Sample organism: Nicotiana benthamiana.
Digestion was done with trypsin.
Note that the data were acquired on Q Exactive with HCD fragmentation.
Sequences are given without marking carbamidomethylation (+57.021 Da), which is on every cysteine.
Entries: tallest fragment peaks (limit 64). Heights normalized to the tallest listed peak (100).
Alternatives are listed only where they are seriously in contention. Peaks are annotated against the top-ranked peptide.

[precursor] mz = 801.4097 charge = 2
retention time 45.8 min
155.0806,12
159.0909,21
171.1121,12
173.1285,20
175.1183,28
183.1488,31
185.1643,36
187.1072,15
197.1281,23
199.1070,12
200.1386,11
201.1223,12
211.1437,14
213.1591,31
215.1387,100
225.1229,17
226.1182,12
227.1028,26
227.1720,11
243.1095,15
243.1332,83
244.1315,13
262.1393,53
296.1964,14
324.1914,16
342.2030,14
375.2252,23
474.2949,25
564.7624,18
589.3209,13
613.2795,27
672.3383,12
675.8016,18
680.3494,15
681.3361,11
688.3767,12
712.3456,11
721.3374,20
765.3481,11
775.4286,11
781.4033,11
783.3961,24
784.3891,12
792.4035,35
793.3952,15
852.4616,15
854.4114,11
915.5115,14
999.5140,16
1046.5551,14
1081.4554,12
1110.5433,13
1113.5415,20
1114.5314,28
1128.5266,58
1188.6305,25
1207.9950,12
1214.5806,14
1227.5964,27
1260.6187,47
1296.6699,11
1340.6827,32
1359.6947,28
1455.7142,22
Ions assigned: nothing assigned
First choice: unassigned